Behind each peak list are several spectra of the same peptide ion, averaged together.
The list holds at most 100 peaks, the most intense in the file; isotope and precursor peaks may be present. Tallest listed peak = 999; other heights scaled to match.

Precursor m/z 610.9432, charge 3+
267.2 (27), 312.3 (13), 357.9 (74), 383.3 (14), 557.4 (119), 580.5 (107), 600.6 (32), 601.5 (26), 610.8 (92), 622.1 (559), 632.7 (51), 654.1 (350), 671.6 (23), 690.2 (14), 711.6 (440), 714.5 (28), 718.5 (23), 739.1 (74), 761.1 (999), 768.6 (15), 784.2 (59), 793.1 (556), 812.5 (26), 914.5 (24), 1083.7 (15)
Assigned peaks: y5 (557.4), y10(2+) (580.5), y11(2+) (654.1), y12(2+) (711.6), y13(2+) (793.1)
ID: DMYDFM[+15.9949]ALDRPSTPR (confidence 90%)
PTMs: oxidation on M6
Elemental formula: C78H119N21O26S2
Bonds covered: 5 of 14
Residues whose order the peaks leave open: D1-M2, M6-R10, P11-R15

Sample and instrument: This one is from Zea mays. Fragmented using HCD. Fragment tolerance: 0.5 m/z.